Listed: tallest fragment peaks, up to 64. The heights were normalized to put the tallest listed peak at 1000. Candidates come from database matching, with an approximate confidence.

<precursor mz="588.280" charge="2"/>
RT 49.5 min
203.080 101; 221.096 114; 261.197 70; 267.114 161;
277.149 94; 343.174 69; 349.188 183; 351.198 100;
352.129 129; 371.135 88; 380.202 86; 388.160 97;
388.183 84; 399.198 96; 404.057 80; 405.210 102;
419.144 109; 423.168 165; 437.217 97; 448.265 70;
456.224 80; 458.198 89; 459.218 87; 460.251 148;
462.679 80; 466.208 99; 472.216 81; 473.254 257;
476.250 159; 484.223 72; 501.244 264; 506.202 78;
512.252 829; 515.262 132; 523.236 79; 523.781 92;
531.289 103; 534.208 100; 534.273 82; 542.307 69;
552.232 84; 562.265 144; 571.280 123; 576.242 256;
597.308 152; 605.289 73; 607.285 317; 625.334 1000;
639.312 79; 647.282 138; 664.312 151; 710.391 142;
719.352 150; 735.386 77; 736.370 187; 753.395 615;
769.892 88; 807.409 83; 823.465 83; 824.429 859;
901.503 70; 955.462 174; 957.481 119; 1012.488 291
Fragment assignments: 349.188 (y3), 512.252 (y4), 625.334 (y5), 753.395 (y6), 824.429 (y7), 955.462 (y8), 1012.488 (y9), 221.096 (b2), 352.129 (b3), 423.168 (b4), 664.312 (b6), 736.370 (y6-NH3), 807.409 (y7-NH3), 203.080 (b2-H2O), 534.208 (b5-NH3), 647.282 (b6-NH3), 388.160 (internal-GMAQ), 405.210 (internal-QLY), 476.250 (internal-AQLY)
Best candidate: YGMAQLYMAK
Est. probability: 0.99
PTMs: none
Explained intensity: 52%
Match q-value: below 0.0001
Order taken from the database: M8-K10

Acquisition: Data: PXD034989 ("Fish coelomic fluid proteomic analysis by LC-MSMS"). Enzyme used for proteolysis: trypsin. MS used: timsTOF Pro.